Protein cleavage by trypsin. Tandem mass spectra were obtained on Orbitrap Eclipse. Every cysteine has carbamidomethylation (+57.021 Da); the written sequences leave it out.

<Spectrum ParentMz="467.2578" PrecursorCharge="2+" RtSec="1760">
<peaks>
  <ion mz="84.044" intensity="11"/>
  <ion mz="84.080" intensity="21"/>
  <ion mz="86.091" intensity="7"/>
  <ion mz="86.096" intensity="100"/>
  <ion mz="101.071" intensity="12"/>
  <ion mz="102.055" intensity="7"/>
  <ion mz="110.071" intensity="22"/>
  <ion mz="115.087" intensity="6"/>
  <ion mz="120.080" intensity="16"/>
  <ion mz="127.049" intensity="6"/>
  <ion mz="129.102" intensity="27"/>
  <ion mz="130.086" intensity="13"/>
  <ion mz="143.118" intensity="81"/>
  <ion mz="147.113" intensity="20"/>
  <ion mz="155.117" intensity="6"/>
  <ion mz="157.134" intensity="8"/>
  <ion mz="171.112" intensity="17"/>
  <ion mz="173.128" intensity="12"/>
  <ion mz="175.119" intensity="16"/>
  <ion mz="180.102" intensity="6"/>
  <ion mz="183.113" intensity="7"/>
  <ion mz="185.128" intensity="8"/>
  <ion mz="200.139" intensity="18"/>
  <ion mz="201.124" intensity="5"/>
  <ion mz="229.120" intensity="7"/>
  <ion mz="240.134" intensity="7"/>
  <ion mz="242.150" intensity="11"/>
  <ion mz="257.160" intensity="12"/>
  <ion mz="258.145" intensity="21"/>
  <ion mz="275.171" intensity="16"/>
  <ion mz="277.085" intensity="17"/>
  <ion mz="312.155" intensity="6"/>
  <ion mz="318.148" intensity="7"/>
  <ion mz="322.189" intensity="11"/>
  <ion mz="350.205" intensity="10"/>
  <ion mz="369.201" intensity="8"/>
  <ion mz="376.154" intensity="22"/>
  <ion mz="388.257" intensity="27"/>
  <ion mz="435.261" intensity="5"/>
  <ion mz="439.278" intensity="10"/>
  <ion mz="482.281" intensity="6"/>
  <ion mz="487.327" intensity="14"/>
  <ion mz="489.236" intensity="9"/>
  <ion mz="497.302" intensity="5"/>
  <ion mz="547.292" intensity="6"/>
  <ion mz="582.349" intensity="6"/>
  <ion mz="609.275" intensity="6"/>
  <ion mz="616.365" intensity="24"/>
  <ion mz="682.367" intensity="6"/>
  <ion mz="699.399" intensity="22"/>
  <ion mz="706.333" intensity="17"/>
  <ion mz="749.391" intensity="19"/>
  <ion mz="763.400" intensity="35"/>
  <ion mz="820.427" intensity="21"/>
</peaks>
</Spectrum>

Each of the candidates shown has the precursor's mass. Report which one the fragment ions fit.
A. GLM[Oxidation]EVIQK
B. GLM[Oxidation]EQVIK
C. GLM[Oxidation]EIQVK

A - GLM[Oxidation]EVIQK. Number of matched b and y ions: 8 for A, 6 for B and 6 for C.

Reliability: 0.99
Peak identities: 86.096 [imm(L/I)], 143.118 [a2], 763.400 [y6], 129.102 [y1-H2O], 388.257 [y3], 616.365 [y5], 376.154 [int. M[Oxidation]EV], 699.399 [y6-CH4SO], 84.080 [imm(K-NH3)], 258.145 [y2-NH3], 147.113 [y1], 277.085 [int. M[Oxidation]E], 171.112 [b2], 275.171 [y2], 487.327 [y4], 130.086 [y1-NH3], 257.160 [y2-H2O], 101.071 [imm(Q)], 84.044 [imm(E-H2O)], 242.150 [int. IQ], 489.236 [int. LM[Oxidation]EV], 229.120 [int. EV], 102.055 [imm(E)], 318.148 [b3], 201.124 [int. EV-CO]